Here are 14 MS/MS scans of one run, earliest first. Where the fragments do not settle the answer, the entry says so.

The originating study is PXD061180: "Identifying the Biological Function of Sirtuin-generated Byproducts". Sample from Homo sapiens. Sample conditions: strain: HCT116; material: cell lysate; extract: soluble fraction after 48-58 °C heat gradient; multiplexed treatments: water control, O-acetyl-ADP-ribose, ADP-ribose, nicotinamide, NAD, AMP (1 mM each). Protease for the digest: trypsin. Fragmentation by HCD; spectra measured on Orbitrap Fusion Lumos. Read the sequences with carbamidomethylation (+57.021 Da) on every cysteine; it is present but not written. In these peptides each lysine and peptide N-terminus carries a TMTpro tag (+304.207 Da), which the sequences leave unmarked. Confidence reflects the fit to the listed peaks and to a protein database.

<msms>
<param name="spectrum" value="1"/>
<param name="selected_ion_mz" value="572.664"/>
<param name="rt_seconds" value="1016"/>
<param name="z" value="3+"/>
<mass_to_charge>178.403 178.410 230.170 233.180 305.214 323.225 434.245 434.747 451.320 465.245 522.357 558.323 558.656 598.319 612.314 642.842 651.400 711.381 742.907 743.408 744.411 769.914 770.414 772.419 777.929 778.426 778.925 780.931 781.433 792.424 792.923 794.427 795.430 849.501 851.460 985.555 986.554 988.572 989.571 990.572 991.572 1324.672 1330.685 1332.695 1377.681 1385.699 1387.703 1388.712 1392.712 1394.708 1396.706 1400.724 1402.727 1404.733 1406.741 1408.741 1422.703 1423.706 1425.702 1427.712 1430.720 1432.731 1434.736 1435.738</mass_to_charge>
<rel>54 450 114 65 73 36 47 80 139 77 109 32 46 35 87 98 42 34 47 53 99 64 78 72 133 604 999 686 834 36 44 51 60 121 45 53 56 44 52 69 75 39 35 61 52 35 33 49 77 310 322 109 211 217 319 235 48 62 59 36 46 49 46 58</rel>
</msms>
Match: CFVRPTEAK
Confidence: fairly confident
Theoretical neutral mass: 1714.9686 Da
Protein's organism: Homo sapiens
Specificity: one end was not made by the enzyme
Marked peaks:
* 305.214 = tag ion
* 434.245 = b4(2+)
* 451.320 = y1
* 465.245 = b1
* 522.357 = y2
* 612.314 = b2
* 651.400 = y3
* 711.381 = b3
* 849.501 = y5
* 988.572 = y6-NH3
* 989.571 = y6-NH3+i

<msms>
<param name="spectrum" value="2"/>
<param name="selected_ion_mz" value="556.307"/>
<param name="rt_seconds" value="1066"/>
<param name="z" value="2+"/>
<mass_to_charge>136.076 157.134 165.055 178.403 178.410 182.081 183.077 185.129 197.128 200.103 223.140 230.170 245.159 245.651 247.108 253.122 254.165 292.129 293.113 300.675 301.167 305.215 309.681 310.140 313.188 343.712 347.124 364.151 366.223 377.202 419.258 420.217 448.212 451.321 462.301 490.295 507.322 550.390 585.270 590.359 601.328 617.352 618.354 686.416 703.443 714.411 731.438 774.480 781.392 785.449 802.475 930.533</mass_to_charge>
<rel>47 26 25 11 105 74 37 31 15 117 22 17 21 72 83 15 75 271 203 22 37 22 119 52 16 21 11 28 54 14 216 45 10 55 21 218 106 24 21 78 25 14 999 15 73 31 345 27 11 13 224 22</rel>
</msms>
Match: NAQLAQY
Confidence: confident
Theoretical neutral mass: 1110.5994 Da
Specificity: one end was not made by the enzyme
Marked peaks:
* 136.076 = immonium Y
* 157.134 = LA-CO internal
* 182.081 = y1
* 185.129 = LA internal
* 200.103 = AQ internal
* 292.129 = y2-H2O
* 293.113 = y2-NH3
* 305.215 = tag ion
* 310.140 = y2
* 313.188 = AQL internal
* 364.151 = y3-NH3
* 419.258 = b1
* 462.301 = a2
* 490.295 = b2
* 590.359 = a3
* 601.328 = b3-NH3
* 618.354 = b3
* 703.443 = a4
* 714.411 = b4-NH3
* 731.438 = b4
* 774.480 = a5
* 785.449 = b5-NH3
* 802.475 = b5
* 930.533 = b6

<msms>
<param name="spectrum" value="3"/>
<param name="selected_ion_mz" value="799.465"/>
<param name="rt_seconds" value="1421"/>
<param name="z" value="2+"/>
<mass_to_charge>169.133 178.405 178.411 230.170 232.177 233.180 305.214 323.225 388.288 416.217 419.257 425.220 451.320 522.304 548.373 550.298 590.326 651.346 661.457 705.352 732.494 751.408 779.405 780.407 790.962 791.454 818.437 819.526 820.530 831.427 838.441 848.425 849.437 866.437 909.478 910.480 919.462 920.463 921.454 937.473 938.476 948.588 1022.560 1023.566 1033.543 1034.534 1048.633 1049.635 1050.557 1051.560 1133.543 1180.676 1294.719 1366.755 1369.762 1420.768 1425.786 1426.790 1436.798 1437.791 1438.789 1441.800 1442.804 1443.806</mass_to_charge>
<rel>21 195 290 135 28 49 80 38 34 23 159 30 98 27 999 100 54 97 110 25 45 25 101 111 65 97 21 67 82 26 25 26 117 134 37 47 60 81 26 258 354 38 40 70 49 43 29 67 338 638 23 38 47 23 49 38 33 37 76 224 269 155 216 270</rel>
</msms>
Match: NMTQSALPK
Confidence: confident
Theoretical neutral mass: 1596.9155 Da
Protein's organism: Homo sapiens
Specificity: one end was not made by the enzyme
Marked peaks:
* 305.214 = tag ion
* 419.257 = b1
* 451.320 = y1
* 522.304 = a2
* 548.373 = y2
* 550.298 = b2
* 651.346 = b3
* 661.457 = y3
* 732.494 = y4
* 751.408 = a4
* 779.405 = b4
* 819.526 = y5
* 838.441 = a5
* 848.425 = b5-H2O
* 866.437 = b5
* 909.478 = a6
* 919.462 = b6-H2O
* 937.473 = b6
* 1022.560 = a7
* 1048.633 = y7
* 1050.557 = b7

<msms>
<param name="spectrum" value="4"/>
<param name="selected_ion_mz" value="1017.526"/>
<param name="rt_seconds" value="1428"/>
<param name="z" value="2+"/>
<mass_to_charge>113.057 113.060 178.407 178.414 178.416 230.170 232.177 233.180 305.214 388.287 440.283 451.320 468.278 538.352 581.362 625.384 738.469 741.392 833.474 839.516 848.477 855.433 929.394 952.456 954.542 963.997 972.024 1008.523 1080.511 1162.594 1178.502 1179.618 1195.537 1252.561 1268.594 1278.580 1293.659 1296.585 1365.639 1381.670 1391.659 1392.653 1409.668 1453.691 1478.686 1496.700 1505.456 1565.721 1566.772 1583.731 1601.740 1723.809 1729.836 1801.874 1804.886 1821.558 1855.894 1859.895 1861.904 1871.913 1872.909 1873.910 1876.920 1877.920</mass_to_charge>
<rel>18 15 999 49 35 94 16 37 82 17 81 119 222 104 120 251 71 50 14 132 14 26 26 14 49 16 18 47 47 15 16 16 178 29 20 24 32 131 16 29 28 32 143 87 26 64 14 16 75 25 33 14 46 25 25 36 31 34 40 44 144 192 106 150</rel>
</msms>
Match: YICD(-h2o)NQDTISSK
Confidence: fairly confident
Theoretical neutral mass: 2033.0385 Da
Protein's organism: Bos taurus
Marked peaks:
* 305.214 = tag ion
* 440.283 = a1
* 451.320 = y1
* 468.278 = b1
* 538.352 = y2
* 581.362 = b2
* 625.384 = y3
* 738.469 = y4
* 741.392 = b3
* 839.516 = y5
* 952.456 = b5
* 954.542 = y6
* 1008.523 = prec-H2O(2+)
* 1080.511 = b6
* 1178.502 = b7-NH3
* 1179.618 = y8-NH3
* 1195.537 = b7
* 1268.594 = a8
* 1278.580 = b8-H2O
* 1293.659 = y9
* 1296.585 = b8
* 1381.670 = a9
* 1391.659 = b9-H2O
* 1392.653 = b9-NH3
* 1409.668 = b9
* 1453.691 = y10
* 1478.686 = b10-H2O
* 1496.700 = b10
* 1565.721 = b11-H2O
* 1566.772 = y11
* 1583.731 = b11

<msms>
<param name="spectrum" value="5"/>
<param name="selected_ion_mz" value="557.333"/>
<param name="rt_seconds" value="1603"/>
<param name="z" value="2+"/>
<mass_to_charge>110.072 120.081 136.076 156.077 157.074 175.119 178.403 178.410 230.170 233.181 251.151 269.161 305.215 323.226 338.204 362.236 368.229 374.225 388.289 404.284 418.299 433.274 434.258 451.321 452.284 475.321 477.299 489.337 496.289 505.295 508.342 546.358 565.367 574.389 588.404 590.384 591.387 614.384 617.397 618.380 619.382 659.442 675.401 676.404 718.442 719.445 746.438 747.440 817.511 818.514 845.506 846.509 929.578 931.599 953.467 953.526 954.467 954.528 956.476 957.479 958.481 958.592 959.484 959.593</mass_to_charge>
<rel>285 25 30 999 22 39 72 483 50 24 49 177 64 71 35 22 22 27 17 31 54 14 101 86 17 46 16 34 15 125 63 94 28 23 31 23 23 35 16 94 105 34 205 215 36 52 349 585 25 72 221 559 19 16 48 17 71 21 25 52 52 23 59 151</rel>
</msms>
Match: EAIGAVIH
Confidence: confident
Theoretical neutral mass: 1112.6514 Da
Protein's organism: Homo sapiens
Specificity: one end was not made by the enzyme
Marked peaks:
* 110.072 = immonium H
* 156.077 = y1
* 251.151 = y2-H2O
* 269.161 = y2
* 305.215 = tag ion
* 368.229 = y3
* 434.258 = b1
* 477.299 = a2
* 496.289 = y5
* 505.295 = b2
* 590.384 = a3
* 618.380 = b3
* 675.401 = b4
* 718.442 = a5
* 746.438 = b5
* 817.511 = a6
* 845.506 = b6
* 958.592 = b7

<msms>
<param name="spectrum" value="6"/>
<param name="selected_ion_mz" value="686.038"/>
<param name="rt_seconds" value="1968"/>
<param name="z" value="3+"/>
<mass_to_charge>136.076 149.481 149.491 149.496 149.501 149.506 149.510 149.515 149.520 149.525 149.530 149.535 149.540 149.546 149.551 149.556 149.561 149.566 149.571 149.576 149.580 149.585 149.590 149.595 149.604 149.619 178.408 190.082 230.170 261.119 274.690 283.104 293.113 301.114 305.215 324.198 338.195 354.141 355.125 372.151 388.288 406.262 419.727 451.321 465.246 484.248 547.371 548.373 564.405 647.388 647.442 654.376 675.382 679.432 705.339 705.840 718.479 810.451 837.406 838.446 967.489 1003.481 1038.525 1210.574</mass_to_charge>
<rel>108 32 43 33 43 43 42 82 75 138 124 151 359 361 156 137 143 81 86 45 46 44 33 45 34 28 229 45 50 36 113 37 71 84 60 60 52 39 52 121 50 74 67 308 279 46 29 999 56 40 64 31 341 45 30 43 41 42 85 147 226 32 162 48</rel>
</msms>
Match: CPLYEAN(deam)GQAVPK
Confidence: fairly confident
Theoretical neutral mass: 2055.0956 Da
Protein's organism: Homo sapiens
Marked peaks:
* 136.076 = immonium Y
* 274.690 = y2(2+)
* 293.113 = YE internal
* 301.114 = N(deam)GQ internal
* 305.215 = tag ion
* 372.151 = AN(deam)GQ internal
* 451.321 = y1
* 465.246 = b1
* 548.373 = y2
* 647.388 = a3
* 647.442 = y3
* 675.382 = b3
* 718.479 = y4
* 810.451 = a4
* 838.446 = b4
* 967.489 = b5
* 1038.525 = b6
* 1210.574 = b8

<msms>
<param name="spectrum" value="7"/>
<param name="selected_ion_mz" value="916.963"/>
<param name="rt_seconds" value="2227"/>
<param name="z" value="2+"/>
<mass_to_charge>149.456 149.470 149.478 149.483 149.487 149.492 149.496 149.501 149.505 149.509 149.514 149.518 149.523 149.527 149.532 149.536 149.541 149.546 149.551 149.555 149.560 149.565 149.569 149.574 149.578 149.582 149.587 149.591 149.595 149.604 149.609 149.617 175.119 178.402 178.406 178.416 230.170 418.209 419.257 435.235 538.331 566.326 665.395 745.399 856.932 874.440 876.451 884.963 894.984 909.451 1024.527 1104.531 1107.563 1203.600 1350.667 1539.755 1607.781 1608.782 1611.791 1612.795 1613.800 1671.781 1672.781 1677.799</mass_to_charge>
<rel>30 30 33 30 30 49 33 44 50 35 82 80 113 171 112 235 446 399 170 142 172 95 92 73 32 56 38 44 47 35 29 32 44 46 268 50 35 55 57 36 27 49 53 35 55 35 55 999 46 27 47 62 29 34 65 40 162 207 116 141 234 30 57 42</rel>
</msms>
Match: NFVTEEM(ox)INPYR
Confidence: leaning
Marked peaks:
* 175.119 = y1
* 418.209 = y3-NH3
* 419.257 = b1
* 435.235 = y3
* 538.331 = a2
* 566.326 = b2
* 665.395 = b3
* 745.399 = y6-CH4SO
* 874.440 = y7-CH4SO
* 884.963 = prec-CH4SO(2+)
* 1024.527 = b6
* 1104.531 = y9-CH4SO
* 1107.563 = b7-CH4SO
* 1203.600 = y10-CH4SO
* 1350.667 = y11-CH4SO

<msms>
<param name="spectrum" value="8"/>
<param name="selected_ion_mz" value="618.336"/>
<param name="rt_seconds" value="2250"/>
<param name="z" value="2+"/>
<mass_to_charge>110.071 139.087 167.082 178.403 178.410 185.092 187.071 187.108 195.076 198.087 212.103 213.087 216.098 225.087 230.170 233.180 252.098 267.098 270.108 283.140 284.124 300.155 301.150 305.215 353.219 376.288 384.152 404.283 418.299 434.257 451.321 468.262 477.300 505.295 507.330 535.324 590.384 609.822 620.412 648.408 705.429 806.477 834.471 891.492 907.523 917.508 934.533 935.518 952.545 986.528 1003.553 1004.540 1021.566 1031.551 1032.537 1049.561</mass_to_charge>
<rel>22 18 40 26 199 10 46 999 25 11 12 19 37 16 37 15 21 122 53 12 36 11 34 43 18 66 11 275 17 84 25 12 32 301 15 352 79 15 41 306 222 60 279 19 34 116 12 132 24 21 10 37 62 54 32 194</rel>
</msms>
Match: VMLGETNPA
Confidence: confident
Theoretical neutral mass: 1234.6552 Da
Specificity: one end was not made by the enzyme
Marked peaks:
* 187.071 = GE internal
* 187.108 = y2
* 198.087 = TN-H2O internal
* 212.103 = NP internal
* 216.098 = TN internal
* 283.140 = y3-H2O
* 284.124 = y3-NH3
* 300.155 = LGE internal
* 301.150 = y3
* 305.215 = tag ion
* 376.288 = a1
* 404.283 = b1
* 507.330 = a2
* 535.324 = b2
* 609.822 = prec-NH3(2+)
* 620.412 = a3
* 648.408 = b3
* 705.429 = b4
* 806.477 = a5
* 834.471 = b5
* 907.523 = a6
* 917.508 = b6-H2O
* 935.518 = b6
* 1021.566 = a7
* 1031.551 = b7-H2O
* 1032.537 = b7-NH3
* 1049.561 = b7

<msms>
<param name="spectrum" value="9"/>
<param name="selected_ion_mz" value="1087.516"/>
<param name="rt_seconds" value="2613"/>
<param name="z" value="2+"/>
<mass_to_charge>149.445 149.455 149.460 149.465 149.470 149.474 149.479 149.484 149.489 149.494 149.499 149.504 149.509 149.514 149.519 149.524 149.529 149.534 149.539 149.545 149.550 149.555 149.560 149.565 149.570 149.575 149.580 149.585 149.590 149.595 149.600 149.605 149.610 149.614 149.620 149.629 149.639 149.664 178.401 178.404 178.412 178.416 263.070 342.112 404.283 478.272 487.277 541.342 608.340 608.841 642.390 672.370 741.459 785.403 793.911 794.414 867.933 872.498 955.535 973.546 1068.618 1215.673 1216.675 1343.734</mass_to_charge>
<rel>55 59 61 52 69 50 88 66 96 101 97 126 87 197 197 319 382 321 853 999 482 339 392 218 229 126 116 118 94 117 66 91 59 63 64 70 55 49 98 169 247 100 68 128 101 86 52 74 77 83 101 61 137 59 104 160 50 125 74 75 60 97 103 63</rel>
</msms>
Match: VHTVMTLEQQDM(ox)VCY
Confidence: fairly confident
Theoretical neutral mass: 2173.0178 Da
Protein's organism: Homo sapiens
Specificity: one end was not made by the enzyme
Marked peaks:
* 342.112 = y2
* 404.283 = b1
* 541.342 = b2
* 608.340 = b8(2+)
* 608.841 = b8(2+)+i
* 642.390 = b3
* 672.370 = b9(2+)
* 741.459 = b4
* 785.403 = b11-NH3(2+)
* 793.911 = b11(2+)
* 794.414 = b11(2+)+i
* 872.498 = b5
* 955.535 = b6-H2O
* 973.546 = b6
* 1068.618 = b7-H2O
* 1215.673 = b8
* 1216.675 = b8+i
* 1343.734 = b9

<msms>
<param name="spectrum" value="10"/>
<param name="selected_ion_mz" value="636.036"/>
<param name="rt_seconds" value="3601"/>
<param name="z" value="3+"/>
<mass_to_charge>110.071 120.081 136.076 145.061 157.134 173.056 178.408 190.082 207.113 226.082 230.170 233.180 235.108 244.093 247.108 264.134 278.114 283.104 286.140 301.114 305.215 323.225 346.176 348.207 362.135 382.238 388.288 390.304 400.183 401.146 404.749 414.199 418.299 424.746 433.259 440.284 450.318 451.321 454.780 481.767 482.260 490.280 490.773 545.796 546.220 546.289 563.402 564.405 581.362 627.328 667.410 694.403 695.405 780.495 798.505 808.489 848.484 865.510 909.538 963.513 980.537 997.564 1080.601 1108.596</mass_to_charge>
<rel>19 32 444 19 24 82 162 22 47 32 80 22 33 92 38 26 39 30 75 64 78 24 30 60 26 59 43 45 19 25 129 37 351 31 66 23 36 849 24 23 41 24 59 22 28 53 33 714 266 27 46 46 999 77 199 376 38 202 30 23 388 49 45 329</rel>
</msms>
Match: LYNLGDQYALK
Confidence: confident
Theoretical neutral mass: 1905.0857 Da
Protein's organism: Homo sapiens
Specificity: one end was not made by the enzyme
Marked peaks:
* 136.076 = immonium Y
* 145.061 = GD-CO internal
* 173.056 = GD internal
* 207.113 = YA-CO internal
* 235.108 = YA internal
* 244.093 = DQ internal
* 278.114 = YN internal
* 286.140 = LGD internal
* 301.114 = GDQ internal
* 305.215 = tag ion
* 390.304 = a1
* 400.183 = NLGD internal
* 414.199 = LGDQ internal
* 418.299 = b1
* 451.321 = y1
* 564.405 = y2
* 581.362 = b2
* 667.410 = a3
* 695.405 = b3
* 780.495 = y4-H2O
* 798.505 = y4
* 808.489 = b4
* 848.484 = b5-NH3
* 865.510 = b5
* 909.538 = y5-NH3
* 963.513 = b6-NH3
* 980.537 = b6
* 1080.601 = y7-H2O
* 1108.596 = b7

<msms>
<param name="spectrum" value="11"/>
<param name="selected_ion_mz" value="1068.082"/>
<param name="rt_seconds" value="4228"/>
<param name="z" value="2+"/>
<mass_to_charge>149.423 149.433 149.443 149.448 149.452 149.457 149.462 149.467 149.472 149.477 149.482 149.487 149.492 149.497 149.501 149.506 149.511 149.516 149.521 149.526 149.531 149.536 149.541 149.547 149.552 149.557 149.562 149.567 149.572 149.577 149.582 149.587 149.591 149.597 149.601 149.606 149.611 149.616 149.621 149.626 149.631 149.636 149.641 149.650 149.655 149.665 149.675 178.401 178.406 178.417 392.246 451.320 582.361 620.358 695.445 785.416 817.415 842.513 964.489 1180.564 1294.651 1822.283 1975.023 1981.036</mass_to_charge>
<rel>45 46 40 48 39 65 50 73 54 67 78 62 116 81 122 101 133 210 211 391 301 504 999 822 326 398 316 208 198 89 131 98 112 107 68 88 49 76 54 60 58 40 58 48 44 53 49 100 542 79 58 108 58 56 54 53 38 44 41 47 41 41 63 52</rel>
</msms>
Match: SVETAGDSELFLMK
Confidence: fairly confident
Theoretical neutral mass: 2134.1477 Da
Protein's organism: Homo sapiens
Specificity: one end was not made by the enzyme
Marked peaks:
* 392.246 = b1
* 451.320 = y1
* 582.361 = y2
* 620.358 = b3
* 695.445 = y3
* 842.513 = y4
* 964.489 = b7
* 1180.564 = b9

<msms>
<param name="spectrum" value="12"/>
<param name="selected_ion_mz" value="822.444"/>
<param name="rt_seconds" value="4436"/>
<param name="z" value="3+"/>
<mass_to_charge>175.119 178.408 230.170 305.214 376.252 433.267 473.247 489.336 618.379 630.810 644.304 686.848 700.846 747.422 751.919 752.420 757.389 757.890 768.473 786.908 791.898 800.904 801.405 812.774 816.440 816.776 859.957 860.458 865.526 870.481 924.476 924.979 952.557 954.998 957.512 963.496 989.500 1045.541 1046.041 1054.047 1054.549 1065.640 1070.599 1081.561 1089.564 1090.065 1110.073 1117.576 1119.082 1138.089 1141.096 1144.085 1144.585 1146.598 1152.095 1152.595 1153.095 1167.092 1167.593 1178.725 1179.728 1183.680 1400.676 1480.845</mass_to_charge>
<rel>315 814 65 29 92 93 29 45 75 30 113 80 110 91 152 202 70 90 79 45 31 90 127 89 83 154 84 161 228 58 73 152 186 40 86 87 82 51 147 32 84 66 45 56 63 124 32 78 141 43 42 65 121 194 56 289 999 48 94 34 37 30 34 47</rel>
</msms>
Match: ALEESESSQLISPPLAQAIR and a sodium ion in place of a proton (+21.982 Da), position not fixed by the fragments
Confidence: fairly confident
Protein's organism: Homo sapiens
Marked peaks:
* 175.119 = y1
* 305.214 = tag ion
* 376.252 = b1
* 433.267 = y8(2+)
* 489.336 = b2
* 618.379 = b3
* 747.422 = b4
* 768.473 = y7
* 816.440 = y15(2+)
* 816.776 = prec-NH3(3+)
* 859.957 = y16(2+)
* 860.458 = y16(2+)+i
* 865.526 = y8
* 924.476 = y17(2+)
* 924.979 = y17(2+)+i
* 952.557 = y9
* 1045.541 = y19(2+)
* 1065.640 = y10
* 1178.725 = y11
* 1179.728 = y11+i
* 1400.676 = b10
* 1480.845 = y14

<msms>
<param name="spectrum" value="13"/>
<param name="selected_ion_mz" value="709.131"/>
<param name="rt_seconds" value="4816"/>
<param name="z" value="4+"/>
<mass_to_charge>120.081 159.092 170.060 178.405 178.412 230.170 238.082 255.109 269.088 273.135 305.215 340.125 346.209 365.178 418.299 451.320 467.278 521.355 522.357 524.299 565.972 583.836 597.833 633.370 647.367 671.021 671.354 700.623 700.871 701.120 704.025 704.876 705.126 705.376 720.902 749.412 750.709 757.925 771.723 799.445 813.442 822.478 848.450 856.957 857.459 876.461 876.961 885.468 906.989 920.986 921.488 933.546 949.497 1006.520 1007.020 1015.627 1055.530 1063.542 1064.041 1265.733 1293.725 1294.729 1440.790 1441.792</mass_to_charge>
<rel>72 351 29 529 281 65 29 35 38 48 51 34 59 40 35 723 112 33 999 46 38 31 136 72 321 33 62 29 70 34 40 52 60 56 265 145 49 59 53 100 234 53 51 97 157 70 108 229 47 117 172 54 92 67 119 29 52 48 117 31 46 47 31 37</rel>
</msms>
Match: IFRPDNFVFGQSGAGNNWAK
Confidence: confident
Theoretical neutral mass: 2832.4957 Da
Specificity: one end was not made by the enzyme
Marked peaks:
* 120.081 = immonium F
* 159.092 = immonium W
* 305.215 = tag ion
* 346.209 = y3-NH3(2+)
* 418.299 = b1
* 451.320 = y1
* 467.278 = b5(2+)
* 522.357 = y2
* 524.299 = b6(2+)
* 597.833 = b7(2+)
* 647.367 = b8(2+)
* 704.876 = prec-NH3(4+)
* 705.126 = prec-NH3(4+)+i
* 705.376 = prec-NH3(4+)+2i
* 720.902 = b9(2+)
* 749.412 = b10(2+)
* 813.442 = b11(2+)
* 822.478 = y4
* 848.450 = b12-NH3(2+)
* 856.957 = b12(2+)
* 857.459 = b12(2+)+i
* 876.461 = b13-H2O(2+)
* 876.961 = b13-NH3(2+)
* 885.468 = b13(2+)
* 920.986 = b14(2+)
* 921.488 = b14(2+)+i
* 933.546 = b5
* 949.497 = b15(2+)
* 1006.520 = b16(2+)
* 1007.020 = b16(2+)+i
* 1063.542 = b17(2+)
* 1064.041 = b17(2+)+i
* 1265.733 = a8
* 1293.725 = b8
* 1294.729 = b8+i
* 1440.790 = b9
* 1441.792 = b9+i

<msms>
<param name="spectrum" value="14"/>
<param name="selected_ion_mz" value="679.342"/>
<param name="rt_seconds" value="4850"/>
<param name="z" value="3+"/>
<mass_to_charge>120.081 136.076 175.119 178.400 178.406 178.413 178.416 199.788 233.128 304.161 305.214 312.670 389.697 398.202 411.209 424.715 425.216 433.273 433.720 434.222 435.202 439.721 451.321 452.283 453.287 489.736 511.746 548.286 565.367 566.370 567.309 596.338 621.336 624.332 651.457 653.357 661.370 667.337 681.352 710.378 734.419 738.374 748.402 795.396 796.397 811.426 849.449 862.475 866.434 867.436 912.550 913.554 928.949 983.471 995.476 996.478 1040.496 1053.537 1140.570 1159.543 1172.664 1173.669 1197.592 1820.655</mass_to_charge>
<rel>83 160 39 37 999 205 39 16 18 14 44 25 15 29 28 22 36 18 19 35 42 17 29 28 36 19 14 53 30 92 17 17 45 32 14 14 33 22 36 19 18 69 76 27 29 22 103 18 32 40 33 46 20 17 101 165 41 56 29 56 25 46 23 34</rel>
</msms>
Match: S(fo)FGGGTGSGFTSLLMER
Confidence: fairly confident
Theoretical neutral mass: 2035.0005 Da
Marked peaks:
* 120.081 = immonium F
* 175.119 = y1
* 304.161 = y2
* 305.214 = tag ion
* 435.202 = y3
* 548.286 = y4
* 567.309 = b2
* 596.338 = a3
* 624.332 = b3
* 653.357 = a4
* 661.370 = y5
* 681.352 = b4
* 710.378 = a5
* 738.374 = b5
* 748.402 = y6
* 849.449 = y7
* 983.471 = b8
* 1040.496 = b9
* 1053.537 = y9
* 1140.570 = y10
* 1197.592 = y11